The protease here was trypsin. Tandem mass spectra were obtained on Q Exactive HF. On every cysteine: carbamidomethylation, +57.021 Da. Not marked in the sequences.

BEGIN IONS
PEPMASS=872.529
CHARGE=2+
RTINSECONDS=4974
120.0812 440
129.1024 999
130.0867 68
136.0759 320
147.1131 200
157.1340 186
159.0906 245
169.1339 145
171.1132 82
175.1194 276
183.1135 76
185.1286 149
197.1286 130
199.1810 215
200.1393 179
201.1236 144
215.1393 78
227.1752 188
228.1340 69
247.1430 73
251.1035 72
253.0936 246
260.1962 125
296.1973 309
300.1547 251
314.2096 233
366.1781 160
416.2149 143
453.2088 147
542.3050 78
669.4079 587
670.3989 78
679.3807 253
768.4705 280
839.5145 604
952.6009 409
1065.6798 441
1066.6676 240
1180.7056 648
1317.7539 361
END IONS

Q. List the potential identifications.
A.
1) LISIHDLLAVPVLNAR [0.99]

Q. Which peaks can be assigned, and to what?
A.
157.13 → internal LA-28
169.13 → internal VP-28
171.11 → internal AV
175.12 → y1
183.11 → internal IS-18
185.13 → internal LA
197.13 → internal VP
199.18 → a2
200.14 → internal LN-28
201.12 → internal IS
227.18 → b2
228.13 → internal LN
253.09 → internal HD
296.20 → b3-18
314.21 → b3
366.18 → internal IHD
453.21 → internal SIHD
669.41 → y6
679.38 → b6
768.47 → y7
839.51 → y8
952.60 → y9
1065.68 → y10
1180.71 → y11
1317.75 → y12

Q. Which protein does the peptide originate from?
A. Magnesium transporter MgtE (SAMN04488557_0483, A0A1I7MVS8, Hyphomicrobium facile), residues 215 to 230 (other genes whose proteins hold it: 1).

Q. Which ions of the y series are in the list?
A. y1, y6, y7, y8, y9, y10, y11 and y12.

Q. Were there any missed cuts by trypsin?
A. Zero.